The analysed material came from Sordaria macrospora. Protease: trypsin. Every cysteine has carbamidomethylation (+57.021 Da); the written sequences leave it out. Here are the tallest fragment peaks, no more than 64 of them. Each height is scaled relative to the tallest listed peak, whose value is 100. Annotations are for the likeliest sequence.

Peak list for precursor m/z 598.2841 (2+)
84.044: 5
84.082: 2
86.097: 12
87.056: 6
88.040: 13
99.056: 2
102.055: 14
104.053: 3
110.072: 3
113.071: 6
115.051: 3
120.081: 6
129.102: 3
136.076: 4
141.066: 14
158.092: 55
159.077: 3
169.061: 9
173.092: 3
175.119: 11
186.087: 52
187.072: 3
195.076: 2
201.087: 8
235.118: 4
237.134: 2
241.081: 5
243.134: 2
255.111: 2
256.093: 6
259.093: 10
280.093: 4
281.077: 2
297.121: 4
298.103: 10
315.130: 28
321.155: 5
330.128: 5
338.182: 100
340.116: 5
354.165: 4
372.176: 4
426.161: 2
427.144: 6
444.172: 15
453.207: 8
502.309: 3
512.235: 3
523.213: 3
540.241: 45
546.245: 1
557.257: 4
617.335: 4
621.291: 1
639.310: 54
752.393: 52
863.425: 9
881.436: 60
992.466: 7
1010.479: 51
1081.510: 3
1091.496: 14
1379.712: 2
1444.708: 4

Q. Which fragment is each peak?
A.
175.119,y1 +R
338.182,y2 +Y
453.207,y3 +D
540.241,y4 +S
639.310,y5 +V
752.393,y6 +L
881.436,y7 +E
1010.479,y8 +E
1081.510,y9 +A
186.087,b2 +NA
315.130,b3 +E
444.172,b4 +E
557.257,b5 +L
321.155,y2-17
523.213,y4-17
863.425,y7-18
992.466,y8-18
169.061,b2-17
297.121,b3-18
298.103,b3-17
426.161,b4-18
427.144,b4-17
87.056,a1
158.092,a2
173.092,internal AE-28
201.087,internal AE
241.081,internal EE-18
243.134,internal EL
259.093,internal EE
330.128,internal AEE
354.165,internal EEL-18
372.176,internal EEL
84.044,imm(E-18)
86.097,imm(L/I)
88.040,imm(D)
102.055,imm(E)
136.076,imm(Y)

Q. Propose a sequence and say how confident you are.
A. NAEELVSDYR (near certain)